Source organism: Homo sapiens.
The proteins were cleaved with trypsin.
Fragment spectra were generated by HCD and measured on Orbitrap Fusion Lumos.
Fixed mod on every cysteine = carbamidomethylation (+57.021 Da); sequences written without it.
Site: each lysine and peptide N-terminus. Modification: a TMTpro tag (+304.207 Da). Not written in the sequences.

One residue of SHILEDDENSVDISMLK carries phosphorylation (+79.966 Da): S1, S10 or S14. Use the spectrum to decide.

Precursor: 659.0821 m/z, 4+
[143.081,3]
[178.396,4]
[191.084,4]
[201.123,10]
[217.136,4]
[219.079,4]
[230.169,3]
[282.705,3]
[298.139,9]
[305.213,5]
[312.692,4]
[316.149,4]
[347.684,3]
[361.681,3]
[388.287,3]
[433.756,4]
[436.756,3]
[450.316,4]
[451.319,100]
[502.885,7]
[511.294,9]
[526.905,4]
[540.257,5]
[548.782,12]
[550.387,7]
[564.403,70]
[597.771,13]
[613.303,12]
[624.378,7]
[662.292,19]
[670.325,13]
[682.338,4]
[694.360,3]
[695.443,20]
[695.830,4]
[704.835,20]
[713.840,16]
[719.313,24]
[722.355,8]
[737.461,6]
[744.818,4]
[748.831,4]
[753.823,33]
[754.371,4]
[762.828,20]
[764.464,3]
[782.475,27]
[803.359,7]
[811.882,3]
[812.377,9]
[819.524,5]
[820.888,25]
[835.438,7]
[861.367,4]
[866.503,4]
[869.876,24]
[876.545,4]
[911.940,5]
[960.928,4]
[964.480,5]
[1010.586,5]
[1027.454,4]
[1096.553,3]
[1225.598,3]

S1 carries the modification: S[+79.9663]HILEDDENSVDISMLK. Fits S1, not S10: b7++ at 597.771, b8++ at 662.292 and b9++ at 719.313. The evidence from b9++ at 719.313, y4+ at 782.475 and b12++ at 869.876 fits S1 and not S14.

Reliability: confident, 99%
Assignments:
internal SM-CO: 191.084
internal IS: 201.123
internal SM: 219.079
y2++: 282.705
internal DIS-H2O: 298.139
intact tag: 305.213
b3-H3PO4++: 312.692
internal DIS: 316.149
b3++: 361.681
b5-H3PO4++: 433.756
y1+: 451.319
b2-H3PO4+: 511.294
b6++: 540.257
b7-H3PO4++: 548.782
y2+: 564.403
b7++: 597.771
b8-H3PO4++: 613.303
b3-H3PO4+: 624.378
b8++: 662.292
b9-H3PO4++: 670.325
a3+: 694.360
y3+: 695.443
b10-H3PO4++: 713.840
b9++: 719.313
b3+: 722.355
b4-H3PO4+: 737.461
b10-H2O++: 753.823
b10++: 762.828
y4-H2O+: 764.464
y4+: 782.475
b11-H2O++: 803.359
b12-H3PO4++: 820.888
b4+: 835.438
b12-NH3++: 861.367
b5-H3PO4+: 866.503
b12++: 869.876
b14-H2O++: 960.928
b5+: 964.480
y6+: 1010.586
b7-H3PO4+: 1096.553
b8-H3PO4+: 1225.598